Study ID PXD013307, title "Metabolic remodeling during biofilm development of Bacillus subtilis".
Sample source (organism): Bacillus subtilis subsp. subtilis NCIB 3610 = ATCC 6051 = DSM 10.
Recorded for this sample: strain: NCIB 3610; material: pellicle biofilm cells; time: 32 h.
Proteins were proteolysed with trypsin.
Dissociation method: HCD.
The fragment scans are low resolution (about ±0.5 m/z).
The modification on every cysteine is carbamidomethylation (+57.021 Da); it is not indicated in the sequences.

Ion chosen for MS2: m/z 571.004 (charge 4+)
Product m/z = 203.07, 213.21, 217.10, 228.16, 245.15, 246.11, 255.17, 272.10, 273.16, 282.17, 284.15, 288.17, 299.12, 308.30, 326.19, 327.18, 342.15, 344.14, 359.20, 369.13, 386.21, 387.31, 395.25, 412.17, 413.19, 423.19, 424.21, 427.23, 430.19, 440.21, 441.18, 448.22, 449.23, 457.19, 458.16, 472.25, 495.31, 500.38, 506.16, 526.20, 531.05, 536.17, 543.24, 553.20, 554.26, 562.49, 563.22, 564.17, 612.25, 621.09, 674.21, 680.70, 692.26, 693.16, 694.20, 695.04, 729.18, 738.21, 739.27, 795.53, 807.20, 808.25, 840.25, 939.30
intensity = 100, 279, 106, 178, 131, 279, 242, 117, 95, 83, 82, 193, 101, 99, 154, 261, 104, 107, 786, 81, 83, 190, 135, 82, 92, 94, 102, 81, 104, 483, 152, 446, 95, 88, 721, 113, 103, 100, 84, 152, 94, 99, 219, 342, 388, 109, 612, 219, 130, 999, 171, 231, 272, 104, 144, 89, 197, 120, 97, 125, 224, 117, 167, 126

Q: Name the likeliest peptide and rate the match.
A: KYGLTFHYDDFSDEDCLR
Conf.: 99%

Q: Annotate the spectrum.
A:
mz,ion
282.17,b5 2+ or y4 2+
288.17,y2
424.21,b7 2+
430.19,y3-H2O
448.22,y3
449.23,y3 isotope
554.26,b9-H2O 2+
563.22,y4
564.17,y4 isotope
621.09,b10 2+
692.26,y5
693.16,y5 isotope
694.20,b11 2+
795.53,b13 2+
807.20,y6
808.25,y6 isotope

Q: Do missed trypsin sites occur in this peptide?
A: Cleavage was missed after K1, for a total of 1.

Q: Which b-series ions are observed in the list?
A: b7, b10, b11 and b13.

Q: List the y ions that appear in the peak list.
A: y2, y3, y4, y5 and y6.

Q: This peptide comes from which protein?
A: Cystathionine gamma-synthase/O-acetylhomoserine (thiol)-lyase (metI, O31631), residues 113 to 130.